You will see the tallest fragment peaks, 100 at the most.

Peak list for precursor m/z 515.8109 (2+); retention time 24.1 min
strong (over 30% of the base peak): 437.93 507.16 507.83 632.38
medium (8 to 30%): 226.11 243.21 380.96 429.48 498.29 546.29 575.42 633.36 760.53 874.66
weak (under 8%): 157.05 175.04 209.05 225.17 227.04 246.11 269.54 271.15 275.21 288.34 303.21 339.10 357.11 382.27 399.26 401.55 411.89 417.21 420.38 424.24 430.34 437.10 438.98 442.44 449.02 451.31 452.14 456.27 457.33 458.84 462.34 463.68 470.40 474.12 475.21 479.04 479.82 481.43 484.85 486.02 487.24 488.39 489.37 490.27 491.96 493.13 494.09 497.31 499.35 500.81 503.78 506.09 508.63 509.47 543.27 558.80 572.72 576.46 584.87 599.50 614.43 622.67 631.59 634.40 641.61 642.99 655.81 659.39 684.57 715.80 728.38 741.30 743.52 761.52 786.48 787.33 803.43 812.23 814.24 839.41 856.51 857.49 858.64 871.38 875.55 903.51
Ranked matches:
* GVNKGSSLLR (99%)
Mass error: +13.7 ppm
Intensity explained: 51%
Observed mass: 1029.607 Da
Order taken from the database: G1-V2, S7-R10
Ion assignments: 488.39: y4, 575.42: y5 +S, 632.38: y6 +G, 760.53: y7 +K, 380.96: y7^2, 874.66: y8 +N, 437.93: y8^2, 157.05: b2 +GV, 271.15: b3 +N, 399.26: b4 +K, 456.27: b5 +G, 543.27: b6 +S, 470.40: y4-H2O, 857.49: y8-NH3, 382.27: b4-NH3, 243.21: a3, 507.16: precursor-H2O^2, 576.46: y5 M+1, 633.36: y6 M+1, 761.52: y7 M+1, 858.64: y8-NH3 M+1, 875.55: y8 M+1

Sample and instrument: Recorded for this sample: organism: Azotobacter chroococcum; strain: NCIMB 8003; material: cells. The protease used was trypsin. Recorded with CID fragmentation (instrument: Orbitrap Fusion). Low-resolution MS/MS; allow 0.5 m/z on fragment masses.